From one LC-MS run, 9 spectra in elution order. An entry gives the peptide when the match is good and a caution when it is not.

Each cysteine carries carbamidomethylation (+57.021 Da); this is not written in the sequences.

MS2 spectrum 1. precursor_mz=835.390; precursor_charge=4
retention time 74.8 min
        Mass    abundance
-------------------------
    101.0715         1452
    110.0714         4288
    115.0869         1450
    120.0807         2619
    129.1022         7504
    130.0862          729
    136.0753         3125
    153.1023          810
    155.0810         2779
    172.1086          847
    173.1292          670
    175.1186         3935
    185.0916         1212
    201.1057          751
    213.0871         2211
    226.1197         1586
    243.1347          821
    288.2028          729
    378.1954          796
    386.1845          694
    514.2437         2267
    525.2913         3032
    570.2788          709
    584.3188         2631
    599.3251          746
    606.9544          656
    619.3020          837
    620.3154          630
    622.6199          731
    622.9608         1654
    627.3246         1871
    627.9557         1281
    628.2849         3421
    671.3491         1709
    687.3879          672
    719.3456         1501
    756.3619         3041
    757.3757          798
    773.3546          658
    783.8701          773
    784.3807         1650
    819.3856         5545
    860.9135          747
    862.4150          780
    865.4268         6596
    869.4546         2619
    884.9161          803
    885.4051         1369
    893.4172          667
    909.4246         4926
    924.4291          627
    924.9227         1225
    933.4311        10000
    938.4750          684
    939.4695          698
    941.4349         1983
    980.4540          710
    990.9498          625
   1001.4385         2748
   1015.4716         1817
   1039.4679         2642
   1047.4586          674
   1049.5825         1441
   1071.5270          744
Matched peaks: 175.1186 y1 | 584.3188 y5 | 671.3491 y6 | 865.4268 y8 | 980.4540 y9 | 619.3020 y11 2+ | 719.3456 y13 2+ | 783.8701 y14 2+ | 819.3856 y15 2+ | 884.9161 y16 2+ | 933.4311 y17 2+ | 622.6199 y17 3+ | 990.9498 y18 2+ | 1039.4679 y19 2+ | 924.4291 y17-H2O 2+ | 924.9227 y17-NH3 2+ | 514.2437 b5-NH3 | 627.3246 b6-NH3 | 756.3619 b7-NH3 | 378.1954 b7-H2O 2+ | 869.4546 b8-NH3 | 101.0715 a1 | 172.1086 a2 | 185.0916 internal SP | 213.0871 internal PD | 226.1197 internal QP | 243.1347 internal IE | 110.0714 immonium H
What it could be:
1. QAPPHIELSNSSPDPMAEAERTN(deam)GHSPSQPR, 90%
Calculated mass: 3337.5382 Da | Bonds covered: 13 of 30 | Species: Homo sapiens

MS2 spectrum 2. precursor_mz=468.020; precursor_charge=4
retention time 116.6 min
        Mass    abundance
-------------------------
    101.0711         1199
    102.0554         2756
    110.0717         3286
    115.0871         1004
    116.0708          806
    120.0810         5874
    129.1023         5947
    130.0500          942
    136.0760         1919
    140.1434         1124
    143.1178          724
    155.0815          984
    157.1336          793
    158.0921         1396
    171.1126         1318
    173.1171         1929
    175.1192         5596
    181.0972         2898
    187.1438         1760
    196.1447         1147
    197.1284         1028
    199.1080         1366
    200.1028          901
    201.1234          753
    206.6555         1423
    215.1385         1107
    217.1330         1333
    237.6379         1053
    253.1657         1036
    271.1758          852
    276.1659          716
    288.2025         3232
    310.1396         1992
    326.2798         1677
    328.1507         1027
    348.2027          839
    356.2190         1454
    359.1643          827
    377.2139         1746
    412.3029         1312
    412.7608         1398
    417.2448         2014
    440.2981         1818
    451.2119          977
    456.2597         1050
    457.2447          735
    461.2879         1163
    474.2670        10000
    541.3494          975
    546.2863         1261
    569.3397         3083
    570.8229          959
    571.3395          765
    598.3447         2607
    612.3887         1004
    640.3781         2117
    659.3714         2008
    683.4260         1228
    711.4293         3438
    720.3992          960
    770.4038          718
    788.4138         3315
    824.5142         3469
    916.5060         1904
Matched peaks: 175.1192 y1 | 288.2025 y2 | 417.2448 y3 | 546.2863 y4 | 659.3714 y5 | 788.4138 y6 | 916.5060 y7 | 440.2981 b4 | 569.3397 b5 | 640.3781 b6 | 158.0921 y1-NH3 | 271.1758 y2-NH3 | 770.4038 y6-H2O | 253.1657 b2-NH3 | 276.1659 b5-H2O 2+ | 412.3029 a4 | 101.0711 immonium Q | 102.0554 immonium E
What it could be:
1. LRGLEAAQIKELEELR picked at isotope +1, 90%
Calculated mass: 1867.0527 Da | Bonds covered: 10 of 15 | Species: Homo sapiens

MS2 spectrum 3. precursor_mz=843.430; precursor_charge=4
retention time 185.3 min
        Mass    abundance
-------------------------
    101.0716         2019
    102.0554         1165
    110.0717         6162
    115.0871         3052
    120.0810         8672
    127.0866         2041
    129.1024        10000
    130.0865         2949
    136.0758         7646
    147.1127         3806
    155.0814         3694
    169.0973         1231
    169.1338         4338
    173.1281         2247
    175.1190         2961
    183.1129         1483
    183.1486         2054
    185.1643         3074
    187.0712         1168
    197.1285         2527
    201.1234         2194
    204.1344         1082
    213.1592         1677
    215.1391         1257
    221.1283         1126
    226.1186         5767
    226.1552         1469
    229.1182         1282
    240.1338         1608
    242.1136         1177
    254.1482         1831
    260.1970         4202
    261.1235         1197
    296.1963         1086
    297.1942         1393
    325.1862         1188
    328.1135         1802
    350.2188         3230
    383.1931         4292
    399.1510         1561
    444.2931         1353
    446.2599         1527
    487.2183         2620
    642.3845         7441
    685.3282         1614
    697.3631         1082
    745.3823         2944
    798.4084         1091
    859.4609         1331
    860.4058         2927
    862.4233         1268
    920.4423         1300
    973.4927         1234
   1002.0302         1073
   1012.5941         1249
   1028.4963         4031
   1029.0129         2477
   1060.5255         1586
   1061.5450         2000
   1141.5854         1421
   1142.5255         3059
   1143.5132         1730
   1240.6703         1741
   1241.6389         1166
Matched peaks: 147.1127 y1 | 260.1970 y2 | 446.2599 y4 | 642.3845 y6 | 1012.5941 y9 | 859.4609 y15 2+ | 1002.0302 y18 2+ | 213.1592 b2 | 350.2188 b3 | 685.3282 b6 | 798.4084 b7 | 1142.5255 b10 | 129.1024 y1-H2O | 130.0865 y1-NH3 | 185.1643 a2 | 383.1931 internal PVAD | 101.0716 immonium Q | 102.0554 immonium E | 110.0717 immonium H | 120.0810 immonium F | 136.0758 immonium Y
What it could be:
1. VLHYGDLDDNPQGEVTFESLQEKIPVADIK picked at isotope +1, 90%
Calculated mass: 3368.6776 Da | Bonds covered: 12 of 29 | Species: Homo sapiens

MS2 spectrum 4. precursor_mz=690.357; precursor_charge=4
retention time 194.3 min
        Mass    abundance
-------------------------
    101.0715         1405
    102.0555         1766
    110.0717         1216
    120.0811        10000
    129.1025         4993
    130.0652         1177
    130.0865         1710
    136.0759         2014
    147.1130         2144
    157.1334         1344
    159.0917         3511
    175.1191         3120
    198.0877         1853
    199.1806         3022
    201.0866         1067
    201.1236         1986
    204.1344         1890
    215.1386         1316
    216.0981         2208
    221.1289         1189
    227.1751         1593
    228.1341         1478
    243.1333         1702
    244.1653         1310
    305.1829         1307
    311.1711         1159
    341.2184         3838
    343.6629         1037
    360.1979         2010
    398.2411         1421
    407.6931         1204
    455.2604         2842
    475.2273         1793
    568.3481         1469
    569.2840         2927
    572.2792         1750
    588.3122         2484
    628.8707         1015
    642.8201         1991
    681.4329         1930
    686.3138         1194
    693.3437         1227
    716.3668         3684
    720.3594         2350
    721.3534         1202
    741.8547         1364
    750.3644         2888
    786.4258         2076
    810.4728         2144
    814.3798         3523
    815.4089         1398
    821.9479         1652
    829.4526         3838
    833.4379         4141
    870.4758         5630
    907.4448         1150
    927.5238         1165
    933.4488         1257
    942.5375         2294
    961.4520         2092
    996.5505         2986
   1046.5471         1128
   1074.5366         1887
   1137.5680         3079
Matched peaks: 147.1130 y1 | 204.1344 y2 | 305.1829 y3 | 721.3534 y8 | 1137.5680 y11 | 569.2840 y11 2+ | 642.8201 y12 2+ | 693.3437 y13 2+ | 750.3644 y14 2+ | 720.3594 b6 | 833.4379 b7 | 129.1025 y1-H2O | 130.0865 y1-NH3 | 741.8547 y14-NH3 2+ | 360.1979 b3-NH3 | 588.3122 b5-NH3 | 221.1289 a2 | 102.0555 immonium E | 120.0811 immonium F | 136.0759 immonium Y
What it could be:
1. FTKVEDIIEAINTFPYRGGSTNTGK, 90%
Calculated mass: 2757.3974 Da | Bonds covered: 10 of 24 | Species: Homo sapiens
Likely interfering peptide: RVSNDNQFLWELIGGPPK, charge 3, m/z 690.70; its peaks: 244.1653 y2 | 341.2184 y3 | 398.2411 y4 | 455.2604 y5 | 568.3481 y6 | 572.2792 b5 | 681.4329 y7 | 810.4728 y8 | 814.3798 b7 | 961.4520 b8 | 996.5505 y9 | 1074.5366 b9

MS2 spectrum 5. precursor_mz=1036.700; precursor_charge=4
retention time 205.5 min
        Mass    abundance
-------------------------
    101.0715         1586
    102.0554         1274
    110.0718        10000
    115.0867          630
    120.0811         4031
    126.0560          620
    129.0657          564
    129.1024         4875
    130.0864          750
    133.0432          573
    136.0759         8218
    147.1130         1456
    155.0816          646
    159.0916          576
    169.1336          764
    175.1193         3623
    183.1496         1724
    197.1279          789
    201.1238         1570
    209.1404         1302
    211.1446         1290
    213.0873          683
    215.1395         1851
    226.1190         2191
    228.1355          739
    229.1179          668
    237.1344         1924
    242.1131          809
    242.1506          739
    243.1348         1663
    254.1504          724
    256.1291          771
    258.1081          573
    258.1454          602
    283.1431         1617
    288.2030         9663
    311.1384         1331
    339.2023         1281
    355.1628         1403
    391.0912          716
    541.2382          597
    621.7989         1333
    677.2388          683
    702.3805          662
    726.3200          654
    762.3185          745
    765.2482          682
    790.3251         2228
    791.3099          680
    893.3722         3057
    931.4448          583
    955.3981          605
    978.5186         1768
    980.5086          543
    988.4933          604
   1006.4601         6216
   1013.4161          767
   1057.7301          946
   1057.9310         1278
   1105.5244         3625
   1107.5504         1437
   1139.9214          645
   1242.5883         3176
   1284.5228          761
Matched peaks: 175.1193 y1 | 288.2030 y2 | 893.3722 y7 | 1006.4601 y8 | 1105.5244 y9 | 1242.5883 y10 | 621.7989 y10 2+ | 243.1348 b2 | 1284.5228 b22 2+ | 1013.4161 b26 3+ | 215.1395 a2 | 129.0657 internal AG | 201.1238 internal DI-CO | 209.1404 internal VH-CO | 226.1190 internal PQ | 229.1179 internal DI | 237.1344 internal VH | 258.1081 internal QE | 355.1628 internal PQE | 391.0912 internal CDD | 541.2382 internal WPQE | 101.0715 immonium Q | 102.0554 immonium E | 110.0718 immonium H | 133.0432 immonium C(cam) | 136.0759 immonium Y | 159.0916 immonium W
What it could be:
1. IECDDKGDGSCDVRYWPQEAGEYAVHVLCNSEDIR picked at isotope +1, 45%
2. IECDDKGDGSCDVRYWPQ(deam)EAGEYAVHVLCNSEDIR, 15%
3. another sequence or form, 40%
The 1 Da shift has two readings: isotope or deamidation.

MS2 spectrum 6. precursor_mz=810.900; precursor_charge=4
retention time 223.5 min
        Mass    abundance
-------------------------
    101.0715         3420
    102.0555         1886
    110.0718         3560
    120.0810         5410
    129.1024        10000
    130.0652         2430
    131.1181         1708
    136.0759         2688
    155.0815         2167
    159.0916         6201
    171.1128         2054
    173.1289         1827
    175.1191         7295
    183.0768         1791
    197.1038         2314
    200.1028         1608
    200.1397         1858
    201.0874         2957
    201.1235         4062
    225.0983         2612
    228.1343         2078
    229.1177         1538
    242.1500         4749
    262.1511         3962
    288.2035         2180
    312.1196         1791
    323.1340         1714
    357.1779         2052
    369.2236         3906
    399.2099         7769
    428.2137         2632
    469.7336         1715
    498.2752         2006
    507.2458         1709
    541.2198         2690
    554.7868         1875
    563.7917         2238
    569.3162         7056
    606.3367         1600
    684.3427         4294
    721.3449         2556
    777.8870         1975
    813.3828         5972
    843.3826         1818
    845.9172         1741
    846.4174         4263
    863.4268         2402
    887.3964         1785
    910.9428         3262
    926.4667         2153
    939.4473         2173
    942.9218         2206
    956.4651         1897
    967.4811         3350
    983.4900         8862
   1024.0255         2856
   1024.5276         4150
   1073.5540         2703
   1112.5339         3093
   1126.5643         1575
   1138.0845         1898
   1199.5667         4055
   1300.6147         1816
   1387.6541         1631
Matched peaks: 175.1191 y1 | 262.1511 y2 | 399.2099 y3 | 498.2752 y4 | 569.3162 y5 | 684.3427 y6 | 813.3828 y7 | 926.4667 y8 | 983.4900 y9 | 1112.5339 y10 | 1199.5667 y11 | 1300.6147 y12 | 1387.6541 y13 | 887.3964 y17 2+ | 843.3826 b8 | 956.4651 b9 | 1126.5643 b11 | 563.7917 b11 2+ | 942.9218 y18-NH3 2+ | 541.2198 b5-NH3 | 939.4473 b9-NH3 | 469.7336 b9-H2O 2+ | 554.7868 b11-H2O 2+ | 101.0715 a1 | 171.1128 internal LG | 173.1289 internal SL-CO | 183.0768 internal AE-H2O | 197.1038 internal HS-CO | 200.1028 internal QA | 200.1397 internal AK | 201.0874 internal AE | 201.1235 internal SL | 225.0983 internal HS | 242.1500 internal LQ | 102.0555 immonium E | 110.0718 immonium H
What it could be:
1. QDAKDPTSLLGVLQAEADSTSEGLEDAVHSR picked at isotope +1, 90%
Calculated mass: 3238.5590 Da | Bonds covered: 17 of 30 | Species: Homo sapiens

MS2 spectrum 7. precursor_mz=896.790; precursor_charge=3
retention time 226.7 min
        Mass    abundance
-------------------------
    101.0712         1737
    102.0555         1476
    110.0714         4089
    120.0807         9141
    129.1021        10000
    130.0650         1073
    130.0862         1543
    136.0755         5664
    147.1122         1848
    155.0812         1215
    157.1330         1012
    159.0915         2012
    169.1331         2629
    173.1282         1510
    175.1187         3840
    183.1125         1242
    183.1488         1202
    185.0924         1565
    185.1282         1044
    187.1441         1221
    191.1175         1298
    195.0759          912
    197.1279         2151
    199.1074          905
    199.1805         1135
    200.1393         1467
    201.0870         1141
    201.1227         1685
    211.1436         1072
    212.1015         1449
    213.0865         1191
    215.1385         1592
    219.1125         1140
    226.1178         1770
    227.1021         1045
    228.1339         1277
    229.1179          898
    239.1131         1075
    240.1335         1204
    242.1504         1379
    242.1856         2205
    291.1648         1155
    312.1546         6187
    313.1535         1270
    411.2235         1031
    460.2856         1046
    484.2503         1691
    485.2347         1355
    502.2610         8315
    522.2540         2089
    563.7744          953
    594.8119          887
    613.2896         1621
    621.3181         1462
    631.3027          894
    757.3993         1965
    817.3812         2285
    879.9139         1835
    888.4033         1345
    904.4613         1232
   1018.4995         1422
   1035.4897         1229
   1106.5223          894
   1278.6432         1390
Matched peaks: 147.1122 y1 | 291.1648 y3 | 502.2610 y5 | 631.3027 y6 | 817.3812 y7 | 1035.4897 y9 | 1106.5223 y10 | 229.1179 b2 | 129.1021 y1-H2O | 130.0862 y1-NH3 | 484.2503 y5-H2O | 485.2347 y5-NH3 | 613.2896 y6-H2O | 522.2540 b5-H2O | 621.3181 b6-H2O | 102.0555 a1 | 201.1227 a2 | 312.1546 internal PVD | 411.2235 internal VPVD | 120.0807 immonium F | 159.0915 immonium W
What it could be:
1. Q(deam)VPVDVVEMKETIIAFAWEPNGSK, 90%
Calculated mass: 2687.3517 Da | Bonds covered: 8 of 23 | Species: Homo sapiens

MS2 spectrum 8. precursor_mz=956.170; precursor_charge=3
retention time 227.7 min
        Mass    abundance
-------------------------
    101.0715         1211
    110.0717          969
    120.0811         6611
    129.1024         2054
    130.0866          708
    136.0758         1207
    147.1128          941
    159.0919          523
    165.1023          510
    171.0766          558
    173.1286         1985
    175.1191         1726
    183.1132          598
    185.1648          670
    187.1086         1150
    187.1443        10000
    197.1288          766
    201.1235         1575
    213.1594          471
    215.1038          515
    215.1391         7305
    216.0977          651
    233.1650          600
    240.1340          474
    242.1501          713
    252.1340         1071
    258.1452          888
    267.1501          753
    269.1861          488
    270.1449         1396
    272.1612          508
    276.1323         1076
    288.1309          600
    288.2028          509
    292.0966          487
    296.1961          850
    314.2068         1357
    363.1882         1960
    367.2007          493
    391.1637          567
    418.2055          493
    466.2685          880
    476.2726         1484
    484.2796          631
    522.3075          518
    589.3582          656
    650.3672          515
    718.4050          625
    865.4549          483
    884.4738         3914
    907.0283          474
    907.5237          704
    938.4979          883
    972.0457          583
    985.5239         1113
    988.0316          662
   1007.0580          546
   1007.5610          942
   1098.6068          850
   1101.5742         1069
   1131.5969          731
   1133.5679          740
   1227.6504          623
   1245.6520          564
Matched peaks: 147.1128 y1 | 363.1882 y3 | 476.2726 y4 | 589.3582 y5 | 718.4050 y6 | 938.4979 y16 2+ | 988.0316 y17 2+ | 1133.5679 y20 2+ | 215.1391 b2 | 314.2068 b3 | 129.1024 y1-H2O | 130.0866 y1-NH3 | 258.1452 y2-H2O | 1101.5742 y20-CH4SO 2+ | 197.1288 b2-H2O | 296.1961 b3-H2O | 484.2796 b5-H2O | 187.1443 a2 | 173.1286 internal TV-CO | 183.1132 internal TV-H2O | 185.1648 internal LV-CO | 187.1086 internal VS | 201.1235 internal TV | 213.1594 internal LV | 292.0966 internal GSM(ox) | 391.1637 internal FNE | 101.0715 immonium Q | 120.0811 immonium F
What it could be:
1. TLVSTVGSM(ox)VFNEGEAQRLIEILSEK, 90%
Calculated mass: 2865.4794 Da | Bonds covered: 10 of 25 | Species: Homo sapiens

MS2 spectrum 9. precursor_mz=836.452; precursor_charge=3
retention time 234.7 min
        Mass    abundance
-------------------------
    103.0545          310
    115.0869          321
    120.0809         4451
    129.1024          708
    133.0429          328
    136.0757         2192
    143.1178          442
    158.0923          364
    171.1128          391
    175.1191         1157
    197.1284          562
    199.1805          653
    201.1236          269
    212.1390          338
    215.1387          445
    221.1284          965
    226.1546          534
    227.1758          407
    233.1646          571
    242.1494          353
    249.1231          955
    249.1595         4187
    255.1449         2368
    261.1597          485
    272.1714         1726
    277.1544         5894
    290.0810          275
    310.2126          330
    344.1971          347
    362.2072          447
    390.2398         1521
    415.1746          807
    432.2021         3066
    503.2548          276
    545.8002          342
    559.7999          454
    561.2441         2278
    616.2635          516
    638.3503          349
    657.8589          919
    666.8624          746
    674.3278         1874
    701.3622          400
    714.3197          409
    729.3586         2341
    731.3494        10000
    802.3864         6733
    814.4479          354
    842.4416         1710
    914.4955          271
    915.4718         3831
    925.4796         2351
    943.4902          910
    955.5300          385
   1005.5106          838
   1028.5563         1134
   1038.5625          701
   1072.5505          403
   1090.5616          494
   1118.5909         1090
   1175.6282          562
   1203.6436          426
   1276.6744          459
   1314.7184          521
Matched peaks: 175.1191 y1 | 272.1714 y2 | 432.2021 y3 | 561.2441 y4 | 674.3278 y5 | 731.3494 y6 | 802.3864 y7 | 915.4718 y8 | 1028.5563 y9 | 1175.6282 y10 | 1276.6744 y11 | 277.1544 b2 | 390.2398 b3 | 1005.5106 b8 | 503.2548 b8 2+ | 1118.5909 b9 | 559.7999 b9 2+ | 666.8624 b11 2+ | 158.0923 y1-NH3 | 255.1449 y2-NH3 | 415.1746 y3-NH3 | 714.3197 y6-NH3 | 1314.7184 b11-H2O | 657.8589 b11-H2O 2+ | 249.1595 a2 | 143.1178 internal GI-CO | 171.1128 internal GI | 197.1284 internal IT-H2O | 199.1805 internal LI-CO | 215.1387 internal IT | 221.1284 internal TF-CO | 226.1546 internal PK | 227.1758 internal LI | 233.1646 internal FL-CO | 242.1494 internal LAG | 249.1231 internal TF | 261.1597 internal FL | 290.0810 internal EC | 344.1971 internal ITF-H2O | 362.2072 internal ITF | 729.3586 internal PKETCL | 120.0809 immonium F | 133.0429 immonium C(cam) | 136.0757 immonium Y
What it could be:
1. LYLPKETCLITFLLAGIECPR, 99%
Calculated mass: 2506.3328 Da | Bonds covered: 15 of 20 | Species: Homo sapiens

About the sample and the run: organism=Homo sapiens. Protease: trypsin. Fragmentation type: HCD.